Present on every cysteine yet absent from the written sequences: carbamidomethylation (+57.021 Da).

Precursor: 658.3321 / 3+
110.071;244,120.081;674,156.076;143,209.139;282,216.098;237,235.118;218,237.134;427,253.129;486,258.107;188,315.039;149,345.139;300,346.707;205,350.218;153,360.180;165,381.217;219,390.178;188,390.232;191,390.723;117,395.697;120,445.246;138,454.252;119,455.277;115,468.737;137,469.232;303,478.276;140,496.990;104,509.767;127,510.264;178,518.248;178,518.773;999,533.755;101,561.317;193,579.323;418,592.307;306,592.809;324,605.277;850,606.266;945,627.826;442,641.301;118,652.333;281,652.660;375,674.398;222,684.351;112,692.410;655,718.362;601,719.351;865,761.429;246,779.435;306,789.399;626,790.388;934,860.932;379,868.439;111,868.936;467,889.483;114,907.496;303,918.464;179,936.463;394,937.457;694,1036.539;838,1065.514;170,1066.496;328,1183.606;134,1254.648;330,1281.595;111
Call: HVIQTLSQEFALSQ(+0.98)HPH (very strong, 99%)
Formula: C88H133N25O27; Mass error: -2.9 ppm; Cleavages seen: 14 of 16; Species: Homo sapiens; Order not shown by the fragments: S13-H15
Peak annotations:
110.071	imm. H
120.081	imm. F
156.076	y1
209.139	a2
216.098	int. SQ
235.118	y2-H2O
237.134	b2
253.129	y2
258.107	int. QE
345.139	int. SQE
346.707	b6(2+)
350.218	b3
360.180	y6(2+)
381.217	b7-H2O(2+)
395.697	y7(2+)
445.246	b8-H2O(2+)
454.252	b8(2+)
469.232	y8(2+)
478.276	b4
509.767	b9-H2O(2+)
510.264	b9-NH3(2+)
518.773	b9(2+)
533.755	y9(2+)
561.317	b5-H2O
579.323	b5
592.307	b10(2+)
592.809	b10(2+) isotope
606.266	y5
627.826	b11(2+)
641.301	y11(2+)
652.333	precursor-H2O(3+)
652.660	precursor-NH3(3+)
674.398	b6-H2O
692.410	b6
719.351	y6
761.429	b7-H2O
779.435	b7
790.388	y7
860.932	b15(2+)
868.936	y15(2+)
889.483	b8-H2O
907.496	b8
918.464	y16(2+)
937.457	y8
1036.539	b9
1066.496	y9
1183.606	b10
1254.648	b11
1281.595	y11

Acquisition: Sample species: Homo sapiens. The fragmentation method was HCD.